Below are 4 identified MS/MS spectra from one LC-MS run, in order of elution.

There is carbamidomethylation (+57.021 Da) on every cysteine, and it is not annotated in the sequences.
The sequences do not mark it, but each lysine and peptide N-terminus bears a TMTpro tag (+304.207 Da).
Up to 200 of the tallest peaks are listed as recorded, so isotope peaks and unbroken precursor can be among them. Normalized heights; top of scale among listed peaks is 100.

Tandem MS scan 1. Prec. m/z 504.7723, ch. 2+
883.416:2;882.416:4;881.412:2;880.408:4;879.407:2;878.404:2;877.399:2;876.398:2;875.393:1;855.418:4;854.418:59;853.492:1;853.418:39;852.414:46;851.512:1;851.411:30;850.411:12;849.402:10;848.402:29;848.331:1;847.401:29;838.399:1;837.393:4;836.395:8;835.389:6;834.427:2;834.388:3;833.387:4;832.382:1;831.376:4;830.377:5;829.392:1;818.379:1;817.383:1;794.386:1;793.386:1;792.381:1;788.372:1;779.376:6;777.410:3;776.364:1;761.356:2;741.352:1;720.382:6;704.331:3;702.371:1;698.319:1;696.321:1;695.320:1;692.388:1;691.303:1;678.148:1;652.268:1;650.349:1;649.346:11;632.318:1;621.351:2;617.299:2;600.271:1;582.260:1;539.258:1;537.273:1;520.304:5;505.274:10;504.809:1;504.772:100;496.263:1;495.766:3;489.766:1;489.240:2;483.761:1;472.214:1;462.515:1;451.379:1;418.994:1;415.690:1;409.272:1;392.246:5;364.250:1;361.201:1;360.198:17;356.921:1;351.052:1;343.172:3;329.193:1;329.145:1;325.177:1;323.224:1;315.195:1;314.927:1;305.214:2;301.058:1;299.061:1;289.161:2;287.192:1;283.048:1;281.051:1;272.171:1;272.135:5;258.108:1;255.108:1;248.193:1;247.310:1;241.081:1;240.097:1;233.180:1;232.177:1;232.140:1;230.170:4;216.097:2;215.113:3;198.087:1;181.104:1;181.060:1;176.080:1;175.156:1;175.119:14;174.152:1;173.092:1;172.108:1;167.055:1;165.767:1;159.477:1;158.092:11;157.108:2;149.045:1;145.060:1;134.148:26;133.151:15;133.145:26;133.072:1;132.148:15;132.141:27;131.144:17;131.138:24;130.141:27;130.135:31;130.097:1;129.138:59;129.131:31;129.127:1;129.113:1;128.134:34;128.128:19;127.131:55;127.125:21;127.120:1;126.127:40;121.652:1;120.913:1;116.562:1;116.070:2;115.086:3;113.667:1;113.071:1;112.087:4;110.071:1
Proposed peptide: SQEAGGR
Reliability: 0.99
Other candidates: none
Labelled peaks:
175.119  y1
232.140  y2
289.161  y3
360.198  y4
489.240  y5
617.299  y6
392.246  b1
520.304  b2
649.346  b3
720.382  b4
777.410  b5
834.427  b6
157.108  y1-H2O
158.092  y1-NH3
215.113  y2-NH3
272.135  y3-NH3
343.172  y4-NH3
472.214  y5-NH3
600.271  y6-NH3
632.318  b3-NH3
702.371  b4-H2O
364.250  a1
621.351  a3
692.388  a4
495.766  precursor-H2O^2
504.772  precursor^2
240.097  int EAG-H2O
258.108  int EAG
329.145  int QEA
112.087  immonium R-NH3
129.113  immonium R
305.214  whole tag
126.127  reporter
127.120  reporter
127.125  reporter
127.131  reporter
128.128  reporter
128.134  reporter
129.127  reporter
129.131  reporter
129.138  reporter
130.135  reporter
130.141  reporter
131.138  reporter
131.144  reporter
132.141  reporter
132.148  reporter
133.145  reporter
133.151  reporter
134.148  reporter
361.201  y4 iso1
505.274  precursor^2 iso1
650.349  b3 iso1

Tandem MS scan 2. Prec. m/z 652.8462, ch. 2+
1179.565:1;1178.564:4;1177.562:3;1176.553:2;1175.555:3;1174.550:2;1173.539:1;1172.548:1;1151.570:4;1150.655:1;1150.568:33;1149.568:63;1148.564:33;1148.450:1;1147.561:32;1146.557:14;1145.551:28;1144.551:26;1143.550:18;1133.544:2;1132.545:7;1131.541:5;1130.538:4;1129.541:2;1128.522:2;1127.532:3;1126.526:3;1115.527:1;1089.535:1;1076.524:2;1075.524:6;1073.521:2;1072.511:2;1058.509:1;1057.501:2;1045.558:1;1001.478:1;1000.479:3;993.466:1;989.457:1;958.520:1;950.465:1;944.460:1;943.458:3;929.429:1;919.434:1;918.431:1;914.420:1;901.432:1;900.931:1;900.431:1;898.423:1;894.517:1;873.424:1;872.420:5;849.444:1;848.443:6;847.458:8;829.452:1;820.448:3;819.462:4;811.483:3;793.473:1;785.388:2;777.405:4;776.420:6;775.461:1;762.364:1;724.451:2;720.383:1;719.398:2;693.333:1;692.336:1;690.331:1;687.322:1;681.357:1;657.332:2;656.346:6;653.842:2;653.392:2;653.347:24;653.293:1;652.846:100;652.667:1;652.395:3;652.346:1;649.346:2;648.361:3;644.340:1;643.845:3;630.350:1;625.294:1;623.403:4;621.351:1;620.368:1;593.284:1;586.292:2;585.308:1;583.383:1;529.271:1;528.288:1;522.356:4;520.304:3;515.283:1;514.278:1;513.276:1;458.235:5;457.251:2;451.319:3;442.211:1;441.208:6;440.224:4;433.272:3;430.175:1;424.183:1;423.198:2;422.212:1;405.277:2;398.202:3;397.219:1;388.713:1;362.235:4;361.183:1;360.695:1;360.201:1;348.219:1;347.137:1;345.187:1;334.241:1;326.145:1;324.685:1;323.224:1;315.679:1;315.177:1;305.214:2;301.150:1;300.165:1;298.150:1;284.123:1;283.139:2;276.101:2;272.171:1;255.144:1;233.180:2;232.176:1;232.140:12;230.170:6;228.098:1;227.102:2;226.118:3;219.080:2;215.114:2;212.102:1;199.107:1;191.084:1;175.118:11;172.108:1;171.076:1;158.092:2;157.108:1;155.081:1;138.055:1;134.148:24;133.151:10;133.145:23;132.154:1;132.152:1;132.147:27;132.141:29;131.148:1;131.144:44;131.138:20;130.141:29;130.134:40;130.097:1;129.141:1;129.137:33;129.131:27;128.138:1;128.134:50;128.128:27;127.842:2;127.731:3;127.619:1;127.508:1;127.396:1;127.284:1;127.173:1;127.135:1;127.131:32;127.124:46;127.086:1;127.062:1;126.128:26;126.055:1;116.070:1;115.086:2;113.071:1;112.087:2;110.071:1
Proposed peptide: QQTGGAPEGR
Reliability: 0.99
Other candidates: none
Labelled peaks:
175.118  y1
232.140  y2
361.183  y3
458.235  y4
529.271  y5
586.292  y6
872.420  y9
433.272  b1
719.398  b4
776.420  b5
847.458  b6
157.108  y1-H2O
158.092  y1-NH3
215.114  y2-NH3
440.224  y4-H2O
441.208  y4-NH3
829.452  b6-H2O
405.277  a1
819.462  a6
643.845  precursor-H2O^2
652.846  precursor^2
112.087  immonium R-NH3
305.214  whole tag
126.128  reporter
127.124  reporter
127.131  reporter
127.135  reporter
128.128  reporter
128.134  reporter
128.138  reporter
129.131  reporter
129.137  reporter
129.141  reporter
130.134  reporter
130.141  reporter
131.138  reporter
131.144  reporter
131.148  reporter
132.141  reporter
132.147  reporter
132.152  reporter
132.154  reporter
133.145  reporter
133.151  reporter
134.148  reporter
442.211  y4-NH3 iso1
653.347  precursor^2 iso1
873.424  y9 iso1

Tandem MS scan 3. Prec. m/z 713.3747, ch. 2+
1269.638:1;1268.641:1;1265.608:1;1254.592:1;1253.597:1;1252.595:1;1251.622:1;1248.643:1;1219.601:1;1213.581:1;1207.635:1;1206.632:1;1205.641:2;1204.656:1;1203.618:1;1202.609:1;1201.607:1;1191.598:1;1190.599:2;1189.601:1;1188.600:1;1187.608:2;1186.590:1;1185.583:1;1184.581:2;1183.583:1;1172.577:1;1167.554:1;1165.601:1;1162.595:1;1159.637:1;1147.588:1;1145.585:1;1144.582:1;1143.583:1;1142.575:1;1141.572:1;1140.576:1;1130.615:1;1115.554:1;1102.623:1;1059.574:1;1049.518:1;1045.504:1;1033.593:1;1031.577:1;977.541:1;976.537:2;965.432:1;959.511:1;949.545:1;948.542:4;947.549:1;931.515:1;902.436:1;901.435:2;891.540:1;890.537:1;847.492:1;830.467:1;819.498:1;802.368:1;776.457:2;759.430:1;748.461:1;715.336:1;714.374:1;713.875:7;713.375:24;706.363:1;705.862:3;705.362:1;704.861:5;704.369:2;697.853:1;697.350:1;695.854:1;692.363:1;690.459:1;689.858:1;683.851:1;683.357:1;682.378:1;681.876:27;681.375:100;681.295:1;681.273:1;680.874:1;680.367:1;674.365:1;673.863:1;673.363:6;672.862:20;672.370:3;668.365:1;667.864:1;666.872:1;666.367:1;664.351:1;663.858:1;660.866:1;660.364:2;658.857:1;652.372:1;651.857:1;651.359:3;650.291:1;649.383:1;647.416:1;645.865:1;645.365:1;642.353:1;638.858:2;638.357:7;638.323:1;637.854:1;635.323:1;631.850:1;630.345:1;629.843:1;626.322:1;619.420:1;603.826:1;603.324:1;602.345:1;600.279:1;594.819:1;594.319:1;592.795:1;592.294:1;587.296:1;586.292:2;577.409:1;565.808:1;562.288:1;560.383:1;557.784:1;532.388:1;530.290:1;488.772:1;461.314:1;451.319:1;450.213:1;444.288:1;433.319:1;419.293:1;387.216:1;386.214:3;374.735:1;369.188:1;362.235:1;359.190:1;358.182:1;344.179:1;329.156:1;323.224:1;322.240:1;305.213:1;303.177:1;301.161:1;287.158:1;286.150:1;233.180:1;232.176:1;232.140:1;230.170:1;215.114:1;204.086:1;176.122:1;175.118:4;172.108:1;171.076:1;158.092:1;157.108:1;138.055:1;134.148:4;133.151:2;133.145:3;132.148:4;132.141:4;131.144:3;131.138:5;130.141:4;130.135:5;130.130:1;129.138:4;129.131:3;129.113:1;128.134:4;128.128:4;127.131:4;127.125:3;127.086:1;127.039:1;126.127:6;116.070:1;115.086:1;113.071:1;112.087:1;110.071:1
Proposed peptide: RVSEAEM[Oxidation]AGR
Reliability: 0.90
Other candidates: none
Labelled peaks:
175.118  y1
232.140  y2
303.177  y3
450.213  y4
650.291  y6
965.432  y9
461.314  b1
560.383  b2
647.416  b3
776.457  b4
847.492  b5
976.537  b6
488.772  b6^2
562.288  b7^2
1251.622  b9
626.322  b9^2
157.108  y1-H2O
158.092  y1-NH3
215.114  y2-NH3
286.150  y3-NH3
386.214  y4-CH4SO
586.292  y6-CH4SO
715.336  y7-CH4SO
802.368  y8-CH4SO
901.435  y9-CH4SO
759.430  b4-NH3
830.467  b5-NH3
959.511  b6-NH3
1059.574  b7-CH4SO
1130.615  b8-CH4SO
433.319  a1
532.388  a2
619.420  a3
748.461  a4
819.498  a5
948.542  a6
681.375  precursor-CH4SO^2
704.369  precursor-H2O^2
704.861  precursor-NH3^2
713.375  precursor^2
112.087  immonium R-NH3
129.113  immonium R
305.213  whole tag
126.127  reporter
127.125  reporter
127.131  reporter
128.128  reporter
128.134  reporter
129.131  reporter
129.138  reporter
130.130  reporter
130.135  reporter
130.141  reporter
131.138  reporter
131.144  reporter
132.141  reporter
132.148  reporter
133.145  reporter
133.151  reporter
134.148  reporter
176.122  y1 iso1
387.216  y4-CH4SO iso1
587.296  y6-CH4SO iso1
681.876  precursor-CH4SO^2 iso1
682.378  precursor-CH4SO^2 iso2
705.362  precursor-NH3^2 iso1
713.875  precursor^2 iso1
714.374  precursor^2 iso2
902.436  y9-CH4SO iso1
949.545  a6 iso1
977.541  b6 iso1

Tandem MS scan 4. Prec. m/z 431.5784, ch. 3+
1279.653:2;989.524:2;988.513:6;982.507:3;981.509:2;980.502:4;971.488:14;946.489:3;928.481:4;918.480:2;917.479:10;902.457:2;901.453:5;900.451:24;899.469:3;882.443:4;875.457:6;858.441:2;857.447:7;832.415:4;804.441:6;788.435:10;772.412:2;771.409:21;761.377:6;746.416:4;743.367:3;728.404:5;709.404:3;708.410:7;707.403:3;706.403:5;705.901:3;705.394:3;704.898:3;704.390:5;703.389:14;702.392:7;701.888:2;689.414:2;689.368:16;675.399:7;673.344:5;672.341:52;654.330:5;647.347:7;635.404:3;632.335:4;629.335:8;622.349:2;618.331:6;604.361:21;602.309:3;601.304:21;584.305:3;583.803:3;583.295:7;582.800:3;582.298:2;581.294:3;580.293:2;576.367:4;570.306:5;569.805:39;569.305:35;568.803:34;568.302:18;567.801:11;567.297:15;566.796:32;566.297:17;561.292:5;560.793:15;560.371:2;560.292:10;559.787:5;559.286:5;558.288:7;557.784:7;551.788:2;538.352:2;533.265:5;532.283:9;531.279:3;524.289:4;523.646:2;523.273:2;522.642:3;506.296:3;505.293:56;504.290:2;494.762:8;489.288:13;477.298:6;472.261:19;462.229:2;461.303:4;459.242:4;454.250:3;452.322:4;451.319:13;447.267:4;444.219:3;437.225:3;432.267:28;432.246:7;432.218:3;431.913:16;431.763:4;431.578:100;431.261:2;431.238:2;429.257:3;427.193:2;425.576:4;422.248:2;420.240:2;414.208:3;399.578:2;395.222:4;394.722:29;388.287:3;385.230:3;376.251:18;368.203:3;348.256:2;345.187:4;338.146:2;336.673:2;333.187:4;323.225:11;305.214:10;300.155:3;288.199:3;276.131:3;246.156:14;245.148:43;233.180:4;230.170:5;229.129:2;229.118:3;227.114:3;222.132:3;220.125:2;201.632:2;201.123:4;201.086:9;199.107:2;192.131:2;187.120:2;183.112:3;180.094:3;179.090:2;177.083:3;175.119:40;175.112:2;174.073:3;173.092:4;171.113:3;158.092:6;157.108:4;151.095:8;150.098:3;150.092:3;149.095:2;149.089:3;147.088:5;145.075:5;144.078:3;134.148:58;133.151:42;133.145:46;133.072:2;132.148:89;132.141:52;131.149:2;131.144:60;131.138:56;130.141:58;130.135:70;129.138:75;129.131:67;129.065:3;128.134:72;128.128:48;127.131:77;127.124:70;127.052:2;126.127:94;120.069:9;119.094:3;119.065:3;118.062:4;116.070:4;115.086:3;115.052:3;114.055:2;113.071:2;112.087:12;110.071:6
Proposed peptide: AEVAESRAR
Reliability: 0.99
Other candidates: none
Labelled peaks:
175.119  y1
246.156  y2
201.632  y3^2
489.288  y4
245.148  y4^2
618.331  y5
689.368  y6
345.187  y6^2
788.435  y7
394.722  y7^2
917.479  y8
459.242  y8^2
376.251  b1
505.293  b2
604.361  b3
675.399  b4
804.441  b5
524.289  b7^2
157.108  y1-H2O
158.092  y1-NH3
229.129  y2-NH3
385.230  y3-NH3
472.261  y4-NH3
601.304  y5-NH3
672.341  y6-NH3
336.673  y6-NH3^2
771.409  y7-NH3
899.469  y8-H2O
900.451  y8-NH3
348.256  a1
477.298  a2
576.367  a3
425.576  precursor-H2O^3
431.578  precursor^3
171.113  int VA
173.092  int AE-CO
201.086  int AE
201.123  int EV-CO
229.118  int EV
300.155  int EVA
444.219  int AESR
112.087  immonium R-NH3
305.214  whole tag
126.127  reporter
127.124  reporter
127.131  reporter
128.128  reporter
128.134  reporter
129.131  reporter
129.138  reporter
130.135  reporter
130.141  reporter
131.138  reporter
131.144  reporter
131.149  reporter
132.141  reporter
132.148  reporter
133.145  reporter
133.151  reporter
134.148  reporter
395.222  y7^2 iso1
431.913  precursor^3 iso1
432.246  precursor^3 iso2
506.296  b2 iso1
602.309  y5-NH3 iso1
673.344  y6-NH3 iso1
772.412  y7-NH3 iso1
901.453  y8-NH3 iso1
902.457  y8-NH3 iso2
918.480  y8 iso1

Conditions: The sample was taken from Homo sapiens. Digested with trypsin. Acquired on Orbitrap Exploris 480 with HCD.